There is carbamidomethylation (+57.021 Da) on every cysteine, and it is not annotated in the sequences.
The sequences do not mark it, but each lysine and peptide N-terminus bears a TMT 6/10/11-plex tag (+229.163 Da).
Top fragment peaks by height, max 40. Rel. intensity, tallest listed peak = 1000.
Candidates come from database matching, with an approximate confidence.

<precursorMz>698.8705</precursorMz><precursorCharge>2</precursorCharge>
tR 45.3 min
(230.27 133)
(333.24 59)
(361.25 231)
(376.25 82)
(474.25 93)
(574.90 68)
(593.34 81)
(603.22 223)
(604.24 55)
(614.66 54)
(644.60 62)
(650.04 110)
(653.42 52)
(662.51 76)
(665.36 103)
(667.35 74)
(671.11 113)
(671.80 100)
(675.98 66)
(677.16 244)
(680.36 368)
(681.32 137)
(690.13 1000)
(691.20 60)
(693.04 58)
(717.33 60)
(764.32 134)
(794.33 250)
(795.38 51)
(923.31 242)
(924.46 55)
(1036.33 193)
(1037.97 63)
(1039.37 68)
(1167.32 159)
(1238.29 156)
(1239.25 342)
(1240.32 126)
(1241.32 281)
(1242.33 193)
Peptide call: MLENSGCK [secure]
Elemental formula: C52[13C]8H103N13[15N]2O18S2; Precursor error: +0.6 ppm; Cleavages seen: 6 of 7; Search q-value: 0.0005; Protein: Pleckstrin homology-like domain family A member 1 (Phlda1, Q62392); Protein positions: 145-152; Organism: Mus musculus; Measured neutral mass: 1395.726 Da
Explained peaks: 376.25 y1, 593.34 y3, 680.36 y4, 794.33 y5, 923.31 y6, 1036.33 y7, 361.25 b1, 474.25 b2, 603.22 b3, 717.33 b4, 333.24 a1, 690.13 precursor-H2O^2, 604.24 b3 13C, 681.32 y4 13C, 795.38 y5 13C, 924.46 y6 13C

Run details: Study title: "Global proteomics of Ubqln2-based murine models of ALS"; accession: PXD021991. Organisms in this study: Homo sapiens and Mus musculus. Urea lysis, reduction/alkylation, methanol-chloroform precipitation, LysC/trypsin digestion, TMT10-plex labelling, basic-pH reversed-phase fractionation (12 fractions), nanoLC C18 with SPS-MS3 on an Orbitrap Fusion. Conditions of this sample: material: hippocampus; tmt channels: Ubqln2 knockout and wild type littermates mixed; method: TMT10-plex SPS-MS3, Orbitrap Fusion; fraction: 8. The protease here was trypsin. The peptide ions were fragmented by CID. MS2 resolution: low (0.5 m/z tolerance).